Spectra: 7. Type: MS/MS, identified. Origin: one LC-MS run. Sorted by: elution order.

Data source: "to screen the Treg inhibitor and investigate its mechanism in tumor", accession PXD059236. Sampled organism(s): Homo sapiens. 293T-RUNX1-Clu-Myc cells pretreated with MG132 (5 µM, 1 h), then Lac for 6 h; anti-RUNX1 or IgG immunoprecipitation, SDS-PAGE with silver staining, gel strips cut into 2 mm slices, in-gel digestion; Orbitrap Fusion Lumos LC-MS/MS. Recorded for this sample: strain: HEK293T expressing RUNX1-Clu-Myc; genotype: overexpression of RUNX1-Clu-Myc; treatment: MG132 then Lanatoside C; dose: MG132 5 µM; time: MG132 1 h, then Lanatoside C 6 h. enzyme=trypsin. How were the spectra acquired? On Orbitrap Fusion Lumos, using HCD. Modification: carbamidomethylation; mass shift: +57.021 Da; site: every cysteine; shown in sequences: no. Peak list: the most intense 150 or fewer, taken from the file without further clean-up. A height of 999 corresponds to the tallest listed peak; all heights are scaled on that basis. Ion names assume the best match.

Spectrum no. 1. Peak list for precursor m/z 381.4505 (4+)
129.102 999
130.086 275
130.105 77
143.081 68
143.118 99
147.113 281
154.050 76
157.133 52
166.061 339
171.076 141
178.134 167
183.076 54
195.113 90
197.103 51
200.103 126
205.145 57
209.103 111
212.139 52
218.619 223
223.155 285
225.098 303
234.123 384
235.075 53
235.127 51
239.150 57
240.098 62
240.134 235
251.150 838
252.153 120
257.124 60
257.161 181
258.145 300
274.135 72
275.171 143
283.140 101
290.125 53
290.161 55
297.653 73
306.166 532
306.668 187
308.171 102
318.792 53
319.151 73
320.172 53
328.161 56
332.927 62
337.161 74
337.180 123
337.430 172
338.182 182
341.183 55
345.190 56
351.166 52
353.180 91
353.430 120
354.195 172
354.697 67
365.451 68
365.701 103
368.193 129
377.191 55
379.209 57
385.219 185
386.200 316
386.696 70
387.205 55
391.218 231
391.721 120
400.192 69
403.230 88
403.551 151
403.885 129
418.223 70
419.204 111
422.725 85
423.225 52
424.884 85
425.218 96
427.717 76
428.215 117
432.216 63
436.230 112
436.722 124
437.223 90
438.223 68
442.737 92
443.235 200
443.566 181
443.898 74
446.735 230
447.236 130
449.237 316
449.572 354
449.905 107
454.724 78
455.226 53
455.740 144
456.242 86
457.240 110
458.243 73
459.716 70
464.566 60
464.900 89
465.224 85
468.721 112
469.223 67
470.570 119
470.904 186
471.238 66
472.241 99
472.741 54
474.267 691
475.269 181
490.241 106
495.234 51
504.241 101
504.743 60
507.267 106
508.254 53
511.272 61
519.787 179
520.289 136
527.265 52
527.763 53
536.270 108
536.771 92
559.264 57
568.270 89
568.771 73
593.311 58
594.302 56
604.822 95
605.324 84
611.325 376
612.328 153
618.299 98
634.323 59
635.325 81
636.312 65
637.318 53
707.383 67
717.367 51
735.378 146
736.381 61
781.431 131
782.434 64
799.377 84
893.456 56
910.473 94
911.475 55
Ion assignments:
- y1 +K, 147.113
- y2 +Q, 275.171
- y3 +Q, 403.230
- y4 +A, 474.267
- y5 +H, 611.325
- y5(2+), 306.166
- y7 +GI, 781.431
- y7(2+), 391.218
- y8 +E, 910.473
- y8(2+), 455.740
- y9(2+) +K, 519.787
- y10(2+) +M[Oxidation], 593.311
- y11(3+) +S, 424.884
- y12(3+) +H, 470.570
- y12(4+), 353.180
- b2 +LH, 251.150
- b3 +S, 338.182
- b7, 799.377
- b7(2+), 400.192
- y1-H2O, 129.102
- y1-NH3, 130.086
- y2-H2O, 257.161
- y2-NH3, 258.145
- y3-H2O, 385.219
- y3-NH3, 386.200
- y4-NH3, 457.240
- y5-NH3, 594.302
- y5-NH3(2+), 297.653
- y6-NH3, 707.383
- y6-NH3(2+), 354.195
- y8-NH3, 893.456
- y8-H2O(2+), 446.735
- y9-NH3(2+), 511.272
- b3-H2O, 320.172
- b7-CH4SO, 735.378
- a2, 223.155
- p-CH4SO(4+), 365.451
- p-NH3(4+), 377.191
- HS-CO internal, 197.103
- AQ internal, 200.103
- HA internal, 209.103
- HS internal, 225.098
- SM[Oxidation] internal, 235.075
- QQ internal, 257.124
- GIH internal, 308.171
- AQQ internal, 328.161
- HAQ internal, 337.161
- GIHA internal, 379.209
- y1-H2O+i, 130.105
- b2+i, 252.153
- y5(2+)+i, 306.668
- y12(4+)+i, 353.430
- y6-NH3(2+)+i, 354.697
- p-CH4SO(4+)+i, 365.701
- y3-NH3+i, 387.205
- y7(2+)+i, 391.721
- y11(3+)+i, 425.218
- y8-H2O(2+)+i, 447.236
- y8(2+)+i, 456.242
- y12(3+)+i, 470.904
- y12(3+)+2i, 471.238
- y4+i, 475.269
- y9(2+)+i, 520.289
- y5+i, 612.328
- b7-CH4SO+i, 736.381
- y7+i, 782.434
- y8+i, 911.475
Sequence: LHSM[Oxidation]KEGIHAQQK
Estimated confidence: 0.99

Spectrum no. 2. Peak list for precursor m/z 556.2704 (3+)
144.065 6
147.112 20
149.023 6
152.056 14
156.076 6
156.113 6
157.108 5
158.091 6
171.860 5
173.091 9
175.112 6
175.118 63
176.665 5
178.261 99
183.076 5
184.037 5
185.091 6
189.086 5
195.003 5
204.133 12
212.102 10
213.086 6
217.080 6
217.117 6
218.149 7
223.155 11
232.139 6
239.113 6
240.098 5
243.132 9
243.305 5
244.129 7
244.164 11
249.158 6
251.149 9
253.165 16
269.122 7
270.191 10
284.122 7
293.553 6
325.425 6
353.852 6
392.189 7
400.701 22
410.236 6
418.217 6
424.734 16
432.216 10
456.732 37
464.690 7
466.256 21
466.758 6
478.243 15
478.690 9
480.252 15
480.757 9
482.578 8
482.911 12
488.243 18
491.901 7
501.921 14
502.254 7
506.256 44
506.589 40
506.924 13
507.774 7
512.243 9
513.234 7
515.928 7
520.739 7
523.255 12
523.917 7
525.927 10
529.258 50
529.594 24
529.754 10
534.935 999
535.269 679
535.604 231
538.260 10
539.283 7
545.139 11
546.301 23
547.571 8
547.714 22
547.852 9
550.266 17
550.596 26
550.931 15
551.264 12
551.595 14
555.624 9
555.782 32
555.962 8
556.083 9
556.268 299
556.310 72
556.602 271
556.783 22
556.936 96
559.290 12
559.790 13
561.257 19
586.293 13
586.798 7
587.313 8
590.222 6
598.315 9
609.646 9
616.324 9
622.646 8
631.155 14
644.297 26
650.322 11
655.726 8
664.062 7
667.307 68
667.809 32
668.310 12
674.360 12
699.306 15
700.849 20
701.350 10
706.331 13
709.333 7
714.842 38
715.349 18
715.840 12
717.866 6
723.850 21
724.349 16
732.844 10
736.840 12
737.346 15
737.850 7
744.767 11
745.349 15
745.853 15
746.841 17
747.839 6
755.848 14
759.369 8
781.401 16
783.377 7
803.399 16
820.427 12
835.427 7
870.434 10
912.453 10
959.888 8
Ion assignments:
- y1 +R, 175.118
- y3 +QE, 432.216
- y4 +E, 561.257
- y10(2+), 699.306
- b2 +LR, 270.191
- b4 +FE, 546.301
- b5 +Q, 674.360
- b6 +E, 803.399
- b7(2+) +R, 480.252
- b11(2+), 746.841
- y1-H2O, 157.108
- y1-NH3, 158.091
- y5-CH4SO, 644.297
- y10-CH4SO(2+), 667.307
- b2-NH3, 253.165
- p-CH4SO(3+), 534.935
- p-H2O(3+), 550.266
- p-NH3(3+), 550.596
- p(3+), 556.268
- b7(2+)+i, 480.757
- p-CH4SO(3+)+i, 535.269
- p-CH4SO(3+)+2i, 535.604
- p-NH3(3+)+i, 550.931
- p-NH3(3+)+2i, 551.264
- p-NH3(3+)+3i, 551.595
- p(3+)+i, 556.602
- p(3+)+2i, 556.936
- y10-CH4SO(2+)+i, 667.809
- y10-CH4SO(2+)+2i, 668.310
Sequence: LRFEQERM[Oxidation]EQER
Estimated confidence: 0.90

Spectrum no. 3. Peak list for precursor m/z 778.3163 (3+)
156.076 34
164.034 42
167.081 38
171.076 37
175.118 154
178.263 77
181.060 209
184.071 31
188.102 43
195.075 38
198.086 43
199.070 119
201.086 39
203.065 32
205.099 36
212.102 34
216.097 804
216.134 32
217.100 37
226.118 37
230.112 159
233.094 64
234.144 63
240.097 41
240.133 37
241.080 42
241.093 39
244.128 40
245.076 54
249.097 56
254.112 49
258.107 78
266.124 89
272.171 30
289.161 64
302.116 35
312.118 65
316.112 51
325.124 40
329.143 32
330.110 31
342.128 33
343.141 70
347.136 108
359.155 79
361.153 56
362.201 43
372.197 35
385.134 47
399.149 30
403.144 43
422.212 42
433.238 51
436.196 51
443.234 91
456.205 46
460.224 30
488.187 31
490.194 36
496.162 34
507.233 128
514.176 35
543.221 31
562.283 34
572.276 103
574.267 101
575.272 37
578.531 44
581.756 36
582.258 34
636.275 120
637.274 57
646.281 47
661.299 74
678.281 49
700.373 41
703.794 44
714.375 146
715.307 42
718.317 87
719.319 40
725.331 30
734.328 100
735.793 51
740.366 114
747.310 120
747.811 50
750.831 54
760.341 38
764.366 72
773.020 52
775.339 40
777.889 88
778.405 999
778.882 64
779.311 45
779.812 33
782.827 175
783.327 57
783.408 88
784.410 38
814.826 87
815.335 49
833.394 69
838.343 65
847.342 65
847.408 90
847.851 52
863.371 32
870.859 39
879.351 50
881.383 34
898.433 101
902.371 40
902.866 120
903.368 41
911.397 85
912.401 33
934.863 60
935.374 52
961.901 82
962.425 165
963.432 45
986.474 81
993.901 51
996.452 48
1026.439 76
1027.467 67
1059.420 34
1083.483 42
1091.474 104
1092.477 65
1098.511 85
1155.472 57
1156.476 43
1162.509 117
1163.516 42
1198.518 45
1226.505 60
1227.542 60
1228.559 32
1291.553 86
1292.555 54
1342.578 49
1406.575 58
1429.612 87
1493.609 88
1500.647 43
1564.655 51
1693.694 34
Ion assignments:
- y1 +R, 175.118
- y2 +N, 289.161
- y3 +M[Oxidation], 436.196
- y4 +A, 507.233
- y5 +E, 636.275
- y6 +K, 764.366
- y7 +M[Oxidation], 911.397
- y7(2+), 456.205
- y8 +D, 1026.439
- y9 +E, 1155.472
- y10 +A, 1226.505
- y11(2+) +E, 678.281
- y12(2+) +D, 735.793
- y14(2+) +AS, 814.826
- y15(2+) +E, 879.351
- y17(2+) +TQ, 993.901
- y18(2+) +M, 1059.420
- b2 +SQ, 216.097
- b3 +M, 347.136
- y3-CH4SO, 372.197
- y4-CH4SO, 443.234
- y5-CH4SO, 572.276
- y6-CH4SO, 700.373
- y7-CH4SO, 847.408
- y9-CH4SO, 1091.474
- y10-CH4SO, 1162.509
- y11-CH4SO, 1291.553
- y11-CH4SO(2+), 646.281
- y12-CH4SO, 1406.575
- y12-CH4SO(2+), 703.794
- y13-CH4SO, 1493.609
- y14-CH4SO, 1564.655
- y14-CH4SO(2+), 782.827
- y15-CH4SO, 1693.694
- y16-NH3(2+), 934.863
- y17-CH4SO(2+), 961.901
- b2-H2O, 198.086
- b2-NH3, 199.070
- b3-NH3, 330.110
- a2, 188.102
- DEA internal, 316.112
- QEA internal, 329.143
- QMT-H2O internal, 343.141
- TQE internal, 359.155
- QMT internal, 361.153
- EASD internal, 403.144
- MTQE internal, 490.194
- b2+i, 217.100
- y5+i, 637.274
- y14-CH4SO(2+)+i, 783.327
- y14(2+)+i, 815.335
- y7+i, 912.401
- y9-CH4SO+i, 1092.477
- y9+i, 1156.476
- y10-CH4SO+i, 1163.516
- y11-CH4SO+i, 1292.555
Sequence: SQMTQEASDEAEDM[Oxidation]KEAM[Oxidation]NR
Estimated confidence: 0.99

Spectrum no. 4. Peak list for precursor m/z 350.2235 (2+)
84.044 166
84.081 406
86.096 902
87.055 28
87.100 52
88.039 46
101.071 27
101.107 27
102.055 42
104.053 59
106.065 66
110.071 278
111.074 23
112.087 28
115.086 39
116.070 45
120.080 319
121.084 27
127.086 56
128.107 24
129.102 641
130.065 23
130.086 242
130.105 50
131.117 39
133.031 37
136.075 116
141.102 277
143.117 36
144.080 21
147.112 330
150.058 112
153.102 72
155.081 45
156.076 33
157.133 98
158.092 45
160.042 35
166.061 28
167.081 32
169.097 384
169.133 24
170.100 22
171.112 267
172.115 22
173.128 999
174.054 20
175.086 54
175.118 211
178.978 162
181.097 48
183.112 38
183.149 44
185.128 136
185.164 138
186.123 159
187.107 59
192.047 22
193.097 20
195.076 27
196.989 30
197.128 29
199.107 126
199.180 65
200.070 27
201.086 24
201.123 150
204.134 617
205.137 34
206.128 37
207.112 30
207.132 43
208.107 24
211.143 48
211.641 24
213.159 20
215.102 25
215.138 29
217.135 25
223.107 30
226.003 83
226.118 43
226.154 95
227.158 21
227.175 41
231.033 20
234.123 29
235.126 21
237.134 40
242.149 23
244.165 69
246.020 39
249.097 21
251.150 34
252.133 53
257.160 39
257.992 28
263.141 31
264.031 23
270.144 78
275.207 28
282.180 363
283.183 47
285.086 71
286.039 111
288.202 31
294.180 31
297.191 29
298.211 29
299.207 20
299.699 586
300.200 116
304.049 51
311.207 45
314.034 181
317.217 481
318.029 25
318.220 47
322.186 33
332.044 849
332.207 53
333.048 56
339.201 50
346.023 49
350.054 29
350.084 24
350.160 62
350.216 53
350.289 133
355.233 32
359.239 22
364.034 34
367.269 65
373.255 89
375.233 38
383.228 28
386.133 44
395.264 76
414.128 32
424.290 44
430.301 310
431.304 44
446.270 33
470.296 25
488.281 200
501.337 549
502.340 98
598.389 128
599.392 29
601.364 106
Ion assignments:
- y1 +K, 147.112
- y3 +AV, 317.217
- y4 +L, 430.301
- y5 +A, 501.337
- y6 +P, 598.389
- y6(2+), 299.699
- b2 +TP, 199.107
- b3 +A, 270.144
- b4 +L, 383.228
- y1-H2O, 129.102
- y1-NH3, 130.086
- y3-H2O, 299.207
- b2-H2O, 181.097
- b3-H2O, 252.133
- a2, 171.112
- a3, 242.149
- a4, 355.233
- PAL internal, 282.180
- K-NH3 immonium, 84.081
- L/I immonium, 86.096
- K immonium, 101.107
- L/I immonium+i, 87.100
- y1-H2O+i, 130.105
- a2+i, 172.115
- PAL internal+i, 283.183
- y6(2+)+i, 300.200
- y3+i, 318.220
- y4+i, 431.304
- y5+i, 502.340
- y6+i, 599.392
Sequence: TPALAVK
Estimated confidence: 0.99

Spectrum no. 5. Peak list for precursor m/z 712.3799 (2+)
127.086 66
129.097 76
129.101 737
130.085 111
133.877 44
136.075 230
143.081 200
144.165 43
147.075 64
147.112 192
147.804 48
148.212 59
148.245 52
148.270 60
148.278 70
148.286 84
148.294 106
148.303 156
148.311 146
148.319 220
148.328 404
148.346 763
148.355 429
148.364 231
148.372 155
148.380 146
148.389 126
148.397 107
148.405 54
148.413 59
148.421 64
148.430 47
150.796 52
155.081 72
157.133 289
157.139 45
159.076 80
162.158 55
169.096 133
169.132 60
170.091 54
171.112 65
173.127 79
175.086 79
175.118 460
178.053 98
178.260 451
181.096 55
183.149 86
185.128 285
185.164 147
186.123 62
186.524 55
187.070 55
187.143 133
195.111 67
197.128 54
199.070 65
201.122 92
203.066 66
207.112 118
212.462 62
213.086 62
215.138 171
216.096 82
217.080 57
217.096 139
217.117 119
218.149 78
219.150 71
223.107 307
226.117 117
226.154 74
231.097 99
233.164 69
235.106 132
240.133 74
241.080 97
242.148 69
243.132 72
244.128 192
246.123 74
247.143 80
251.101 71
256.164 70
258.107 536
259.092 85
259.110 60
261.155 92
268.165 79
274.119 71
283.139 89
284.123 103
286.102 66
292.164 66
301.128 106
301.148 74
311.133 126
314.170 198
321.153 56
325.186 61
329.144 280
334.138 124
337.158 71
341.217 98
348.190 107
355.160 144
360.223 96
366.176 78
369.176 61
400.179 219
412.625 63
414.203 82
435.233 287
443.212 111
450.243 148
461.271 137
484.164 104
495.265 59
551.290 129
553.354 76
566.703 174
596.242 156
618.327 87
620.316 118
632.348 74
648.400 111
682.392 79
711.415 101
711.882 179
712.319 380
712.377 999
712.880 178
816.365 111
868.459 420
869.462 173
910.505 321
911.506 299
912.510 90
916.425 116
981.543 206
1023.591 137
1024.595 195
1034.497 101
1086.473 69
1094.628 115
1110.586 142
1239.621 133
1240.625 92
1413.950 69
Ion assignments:
- y1 +R, 175.118
- y4 +LHK, 553.354
- y5 +E, 682.392
- y7 +GE, 868.459
- y8 +L, 981.543
- y9 +E, 1110.586
- y10 +E, 1239.621
- y10(2+), 620.316
- b2 +AL, 185.128
- b3 +E, 314.170
- b4 +E, 443.212
- a2, 157.133
- p(2+), 712.377
- p(2+)+i, 712.880
- y7+i, 869.462
- y10+i, 1240.625
Sequence: ALEELGEELHKR
Estimated confidence: 0.99

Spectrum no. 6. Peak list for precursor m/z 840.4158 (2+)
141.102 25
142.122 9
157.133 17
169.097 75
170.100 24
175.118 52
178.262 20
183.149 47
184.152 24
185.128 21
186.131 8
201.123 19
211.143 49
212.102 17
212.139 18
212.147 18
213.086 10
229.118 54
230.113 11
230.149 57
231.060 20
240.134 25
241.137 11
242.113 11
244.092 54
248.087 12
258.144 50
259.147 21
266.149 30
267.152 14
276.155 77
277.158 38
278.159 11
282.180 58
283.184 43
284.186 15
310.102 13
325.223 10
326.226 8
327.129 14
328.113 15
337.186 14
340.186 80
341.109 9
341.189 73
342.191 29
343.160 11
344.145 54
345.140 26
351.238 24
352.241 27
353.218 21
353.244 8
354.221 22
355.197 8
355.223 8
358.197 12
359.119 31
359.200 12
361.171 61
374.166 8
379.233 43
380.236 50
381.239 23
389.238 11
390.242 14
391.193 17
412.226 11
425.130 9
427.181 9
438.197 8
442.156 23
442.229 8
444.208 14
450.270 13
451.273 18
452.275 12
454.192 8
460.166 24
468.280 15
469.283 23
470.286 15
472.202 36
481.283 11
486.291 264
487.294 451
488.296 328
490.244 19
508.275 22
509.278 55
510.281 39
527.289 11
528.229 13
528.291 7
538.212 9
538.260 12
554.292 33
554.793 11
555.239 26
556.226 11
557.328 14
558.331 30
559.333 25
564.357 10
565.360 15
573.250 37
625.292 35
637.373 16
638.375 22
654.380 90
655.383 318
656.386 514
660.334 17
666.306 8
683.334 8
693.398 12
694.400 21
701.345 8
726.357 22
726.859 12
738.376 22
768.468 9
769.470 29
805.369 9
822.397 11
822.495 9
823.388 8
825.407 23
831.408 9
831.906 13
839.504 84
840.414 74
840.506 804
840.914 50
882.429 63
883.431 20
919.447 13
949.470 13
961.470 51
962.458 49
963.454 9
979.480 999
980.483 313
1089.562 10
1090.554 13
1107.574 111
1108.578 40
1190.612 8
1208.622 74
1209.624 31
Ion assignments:
- y1 +R, 175.118
- y3 +SE, 391.193
- y4 +F, 538.260
- y5 +S, 625.292
- y6 +L, 738.376
- y7 +S, 825.407
- y8 +G, 882.429
- y9 +P, 979.480
- y9(2+), 490.244
- y10 +K, 1107.574
- y10(2+), 554.292
- y11 +T, 1208.622
- y13(2+) +DQ, 726.357
- b2 +LD, 229.118
- b3 +D, 344.145
- b4 +Q, 472.202
- b5 +T, 573.250
- b6 +K, 701.345
- y3-NH3, 374.166
- y9-H2O, 961.470
- y9-NH3, 962.458
- y10-H2O, 1089.562
- y10-NH3, 1090.554
- y11-H2O, 1190.612
- y12-NH3(2+), 660.334
- b4-H2O, 454.192
- b5-H2O, 555.239
- b5-NH3, 556.226
- b6-H2O, 683.334
- a2, 201.123
- a4, 444.208
- p-H2O(2+), 831.408
- p-NH3(2+), 831.906
- p(2+), 840.414
- GSL-H2O internal, 240.134
- PGS internal, 242.113
- GSL internal, 258.144
- DQT-H2O internal, 327.129
- DQT internal, 345.140
- PGSL internal, 355.197
- DDQ internal, 359.119
- PGSLS internal, 442.229
- DDQT internal, 460.166
- GSL internal+i, 259.147
- y10(2+)+i, 554.793
- y13(2+)+i, 726.859
- p(2+)+i, 840.914
- y8+i, 883.431
- y9-NH3+i, 963.454
- y9+i, 980.483
- y10+i, 1108.578
- y11+i, 1209.624
Sequence: LDDQTKPGSLSFSER
Estimated confidence: 0.99

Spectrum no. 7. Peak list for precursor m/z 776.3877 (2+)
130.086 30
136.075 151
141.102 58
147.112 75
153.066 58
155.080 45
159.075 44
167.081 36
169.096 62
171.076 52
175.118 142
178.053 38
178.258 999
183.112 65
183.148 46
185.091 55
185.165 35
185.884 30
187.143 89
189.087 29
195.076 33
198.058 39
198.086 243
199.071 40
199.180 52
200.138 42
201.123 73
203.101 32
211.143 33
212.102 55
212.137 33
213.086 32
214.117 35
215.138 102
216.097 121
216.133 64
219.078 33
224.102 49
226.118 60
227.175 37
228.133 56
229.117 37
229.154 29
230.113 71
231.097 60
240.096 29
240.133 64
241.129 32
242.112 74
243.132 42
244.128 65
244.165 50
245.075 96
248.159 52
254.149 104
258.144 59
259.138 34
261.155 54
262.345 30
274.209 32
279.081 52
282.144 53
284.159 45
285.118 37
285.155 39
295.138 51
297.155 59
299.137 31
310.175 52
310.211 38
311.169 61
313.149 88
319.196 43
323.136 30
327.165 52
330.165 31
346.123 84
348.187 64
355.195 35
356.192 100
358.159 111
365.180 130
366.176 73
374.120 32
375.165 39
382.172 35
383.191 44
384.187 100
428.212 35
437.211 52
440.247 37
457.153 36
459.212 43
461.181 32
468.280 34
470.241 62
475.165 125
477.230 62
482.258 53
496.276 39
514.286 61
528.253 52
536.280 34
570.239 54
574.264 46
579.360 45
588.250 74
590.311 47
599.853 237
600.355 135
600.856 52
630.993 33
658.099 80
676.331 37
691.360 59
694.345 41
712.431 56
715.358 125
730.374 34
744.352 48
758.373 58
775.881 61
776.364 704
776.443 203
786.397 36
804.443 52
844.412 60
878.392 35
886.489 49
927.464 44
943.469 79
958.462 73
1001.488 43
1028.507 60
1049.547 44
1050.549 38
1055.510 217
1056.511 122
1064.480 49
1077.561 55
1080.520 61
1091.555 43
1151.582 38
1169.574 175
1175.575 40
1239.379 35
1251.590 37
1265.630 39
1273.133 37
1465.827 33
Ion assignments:
- y2 +KN, 261.155
- y3 +S, 348.187
- y4 +E, 477.230
- y5 +I, 590.311
- y6 +T, 691.360
- y7 +L, 804.443
- y9 +CI, 1077.561
- y11 +ST, 1265.630
- b3 +GSA, 216.097
- y2-NH3, 244.128
- y4-H2O, 459.212
- b3-H2O, 198.086
Sequence: GSAASTCILTIESKN
Estimated confidence: 0.90